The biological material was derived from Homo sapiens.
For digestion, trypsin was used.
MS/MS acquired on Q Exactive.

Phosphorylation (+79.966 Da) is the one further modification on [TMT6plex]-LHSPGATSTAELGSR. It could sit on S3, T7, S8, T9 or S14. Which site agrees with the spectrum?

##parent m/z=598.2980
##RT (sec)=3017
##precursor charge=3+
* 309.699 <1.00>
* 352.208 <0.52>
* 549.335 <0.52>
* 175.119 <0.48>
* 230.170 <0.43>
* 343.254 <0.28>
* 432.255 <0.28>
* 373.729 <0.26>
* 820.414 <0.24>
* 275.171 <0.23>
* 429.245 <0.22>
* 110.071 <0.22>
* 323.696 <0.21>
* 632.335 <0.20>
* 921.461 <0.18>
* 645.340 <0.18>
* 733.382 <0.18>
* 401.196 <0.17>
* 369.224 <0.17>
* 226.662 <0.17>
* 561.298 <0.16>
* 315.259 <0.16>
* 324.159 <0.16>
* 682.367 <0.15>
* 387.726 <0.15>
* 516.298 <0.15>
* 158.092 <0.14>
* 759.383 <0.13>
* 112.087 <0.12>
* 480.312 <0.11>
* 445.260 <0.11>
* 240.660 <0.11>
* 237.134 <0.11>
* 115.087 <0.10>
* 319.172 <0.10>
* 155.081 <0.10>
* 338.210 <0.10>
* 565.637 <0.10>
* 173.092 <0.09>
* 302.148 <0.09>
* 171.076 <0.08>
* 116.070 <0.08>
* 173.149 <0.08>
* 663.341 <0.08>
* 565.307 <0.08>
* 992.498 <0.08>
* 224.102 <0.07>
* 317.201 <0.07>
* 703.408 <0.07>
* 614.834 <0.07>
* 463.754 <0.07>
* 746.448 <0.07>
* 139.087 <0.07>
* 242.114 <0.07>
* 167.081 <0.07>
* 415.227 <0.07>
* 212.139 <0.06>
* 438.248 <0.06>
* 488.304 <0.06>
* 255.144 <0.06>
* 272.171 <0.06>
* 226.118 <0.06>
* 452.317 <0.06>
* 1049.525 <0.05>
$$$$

The observation of b3++ at 324.159, b5++ at 401.196 and y9+ at 921.461 is consistent with S3 and inconsistent with T7. Placement on S3 fits b5++ at 401.196, y8+ at 820.414 and y9+ at 921.461; placement on S8 does not. The ion evidence from y7+ at 733.382, y8+ at 820.414 and y9+ at 921.461 matches a modified S3 and not a modification on T9. Position of the modification: S3. Written out: [TMT6plex]-LHS[Phospho]PGATSTAELGSR.

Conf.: near certain, 99%
Peaks accounted for:
110.071  imm(H)
112.087  imm(R-NH3)
155.081  internal PG
158.092  y1-NH3+
173.092  internal AT
175.119  y1+
226.118  internal PGA
230.170  cleaved tag
240.660  b2++
275.171  b3-H3PO4++
302.148  y3-NH3+
315.259  a1+
319.172  y3+
323.696  b4-H3PO4++
324.159  b3++
343.254  b1+
352.208  b5-H3PO4++
387.726  b6-H3PO4++
401.196  b5++
415.227  y4-NH3+
432.255  y4+
438.248  b7-H3PO4++
452.317  a2+
480.312  b2+
549.335  b3-H3PO4+
561.298  y5+
565.637  p-H3PO4+++
632.335  y6+
703.408  b5-H3PO4+
733.382  y7+
820.414  y8+
921.461  y9+
992.498  y10+
1049.525  y11+